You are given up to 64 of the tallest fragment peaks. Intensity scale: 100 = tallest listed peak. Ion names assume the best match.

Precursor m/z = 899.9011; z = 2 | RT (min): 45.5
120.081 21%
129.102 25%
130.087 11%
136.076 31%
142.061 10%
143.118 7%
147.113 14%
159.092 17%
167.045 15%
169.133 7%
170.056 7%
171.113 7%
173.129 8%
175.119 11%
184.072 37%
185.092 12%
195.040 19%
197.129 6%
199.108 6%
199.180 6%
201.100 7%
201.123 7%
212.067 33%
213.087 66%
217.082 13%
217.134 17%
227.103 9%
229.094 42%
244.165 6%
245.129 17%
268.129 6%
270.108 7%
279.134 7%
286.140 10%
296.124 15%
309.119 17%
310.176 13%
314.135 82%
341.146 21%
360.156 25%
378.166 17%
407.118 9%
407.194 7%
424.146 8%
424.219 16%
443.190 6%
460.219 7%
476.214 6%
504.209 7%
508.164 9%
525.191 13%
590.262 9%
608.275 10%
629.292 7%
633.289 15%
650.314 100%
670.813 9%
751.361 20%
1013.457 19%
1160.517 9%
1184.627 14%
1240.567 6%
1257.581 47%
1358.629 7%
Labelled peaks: y1+ +K = 147.113, y2+ +Y = 310.176, y3+ +N = 424.219, y5+ +PE = 650.314, y6+ +T = 751.361, y8+ +DF = 1013.457, y9+ +F = 1160.517, y10+ +P = 1257.581, y10++ = 629.292, y11+ +T = 1358.629, b2+ +NN = 229.094, y1-H2O+ = 129.102, y1-NH3+ = 130.087, y3-NH3+ = 407.194, y5-NH3+ = 633.289, y11-H2O++ = 670.813, b2-NH3+ = 212.067, b3-NH3+ = 309.119, b4-NH3+ = 424.146, b5-NH3+ = 525.191, a2+ = 201.100, internal TP-CO = 171.113, internal PD-CO = 185.092, internal TP = 199.108, internal PD = 213.087, internal DT = 217.082, internal PF-CO = 217.134, internal PE = 227.103, internal PF = 245.129, internal PDT-H2O = 296.124, internal PDT = 314.135, internal PEN = 341.146, internal PFD = 360.156, internal PENY = 504.209, internal PFDFT = 608.275, imm(F) = 120.081, imm(Y) = 136.076
Interpretation: NNPDTPFDFTPENYK
Estimated probability: 99%
PTMs: none
Theoretical neutral mass: 1797.7846 Da
Mass error: +1.7 ppm
Share of listed intensity explained: 74%
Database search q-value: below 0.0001
Protein match: NADH dehydrogenase [ubiquinone] flavoprotein 2, mitochondrial (Ndufv2, Q9D6J6)
Location: 46-60
Organism: Mus musculus
Specificity: one end was not made by the enzyme
Order not fixed by the main ion series: P3-D4, D8-F9, P11-E12

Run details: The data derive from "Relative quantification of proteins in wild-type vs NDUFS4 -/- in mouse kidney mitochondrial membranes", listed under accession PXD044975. In terms of species, the sample is from Mus musculus. Proteins were digested with trypsin. Instrument: Q Exactive HF, HCD.